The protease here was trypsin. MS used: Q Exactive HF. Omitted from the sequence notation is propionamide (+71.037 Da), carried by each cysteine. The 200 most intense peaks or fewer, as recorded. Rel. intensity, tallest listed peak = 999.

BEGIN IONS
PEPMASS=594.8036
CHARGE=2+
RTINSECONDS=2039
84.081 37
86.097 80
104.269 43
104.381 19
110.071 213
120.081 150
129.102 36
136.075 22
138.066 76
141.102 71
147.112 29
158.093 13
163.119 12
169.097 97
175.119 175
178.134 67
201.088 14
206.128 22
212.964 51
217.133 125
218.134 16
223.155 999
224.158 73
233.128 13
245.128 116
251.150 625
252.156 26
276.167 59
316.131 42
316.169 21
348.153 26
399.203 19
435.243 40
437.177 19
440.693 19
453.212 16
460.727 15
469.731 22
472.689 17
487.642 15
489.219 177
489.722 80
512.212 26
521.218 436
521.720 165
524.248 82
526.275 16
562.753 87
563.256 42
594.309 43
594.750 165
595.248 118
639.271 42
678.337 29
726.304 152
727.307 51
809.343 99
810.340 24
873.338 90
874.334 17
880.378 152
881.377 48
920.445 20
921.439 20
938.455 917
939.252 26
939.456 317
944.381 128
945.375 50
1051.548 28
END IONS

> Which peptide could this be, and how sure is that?
HIPYSVSETR
Estimated probability: 95%

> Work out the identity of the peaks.
86.097 immonium L/I
110.071 immonium H
136.075 immonium Y
158.093 y1-NH3
175.119 y1
223.155 a2
224.158 a2 13C
251.150 b2
252.156 b2 13C
276.167 y2
348.153 internal PYS
460.727 y8-H2O++
469.731 y8++
526.275 y9++
678.337 y6
920.445 y8-H2O
921.439 y8-NH3
938.455 y8
939.456 y8 13C
1051.548 y9
Another precursor seems to contribute: FPAM(+15.99)SDAYDR/2 at m/z 594.75, with b2 245.128, y3 453.212, y4 524.248, y5 639.271, y6 726.304, y7 873.338, y8 944.381